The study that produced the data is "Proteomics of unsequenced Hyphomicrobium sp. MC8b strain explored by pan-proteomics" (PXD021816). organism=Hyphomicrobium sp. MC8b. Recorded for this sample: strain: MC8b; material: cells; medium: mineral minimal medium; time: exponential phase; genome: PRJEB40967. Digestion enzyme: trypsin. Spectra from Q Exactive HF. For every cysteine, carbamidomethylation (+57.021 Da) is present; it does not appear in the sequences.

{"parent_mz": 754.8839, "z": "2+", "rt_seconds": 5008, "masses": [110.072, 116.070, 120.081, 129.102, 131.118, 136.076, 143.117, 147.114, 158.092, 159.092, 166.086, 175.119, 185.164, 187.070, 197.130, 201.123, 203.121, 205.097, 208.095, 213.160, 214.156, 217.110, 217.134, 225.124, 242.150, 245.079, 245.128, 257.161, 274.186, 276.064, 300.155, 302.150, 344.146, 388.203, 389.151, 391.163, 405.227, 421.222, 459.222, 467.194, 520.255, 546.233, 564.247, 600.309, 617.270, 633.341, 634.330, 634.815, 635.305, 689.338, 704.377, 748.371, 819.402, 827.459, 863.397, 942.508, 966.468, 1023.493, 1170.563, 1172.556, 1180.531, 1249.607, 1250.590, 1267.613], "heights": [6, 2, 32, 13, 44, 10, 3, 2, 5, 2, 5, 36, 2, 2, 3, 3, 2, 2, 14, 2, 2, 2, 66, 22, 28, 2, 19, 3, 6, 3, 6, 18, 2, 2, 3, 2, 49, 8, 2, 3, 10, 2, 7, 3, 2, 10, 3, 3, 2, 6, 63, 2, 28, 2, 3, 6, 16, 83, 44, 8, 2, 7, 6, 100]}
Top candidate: IQPFGFDALDMVR [99%]
Mods: none
Mass error: +2.6 ppm
Share of listed intensity explained: 80%
Backbone bonds with an ion: 11 of 12
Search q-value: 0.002
Protein: Aminomethyltransferase (SAMN04488557_1894, A0A1I7NF09)
Protein positions: 632-644
Peptide ends: one end was not made by the enzyme
Residues whose order the peaks leave open: I1-Q2
Annotation:
120.081 immonium F
158.092 y1-NH3
175.119 y1
187.070 internal DA
205.097 internal FG
214.156 a2
217.134 internal PF-CO
225.124 b2-NH3
242.150 b2
245.128 internal PF
257.161 y2-NH3
274.186 y2
300.155 internal DAL
302.150 internal PFG
388.203 y3-NH3
391.163 internal GFDA
405.227 y3
467.194 internal FGFD
520.255 y4
564.247 internal PFGFD
633.341 y5
689.338 y12-H2O^2
704.377 y6
819.402 y7
966.468 y8
1023.493 y9
1170.563 y10
1249.607 y11-H2O
1250.590 y11-NH3
1267.613 y11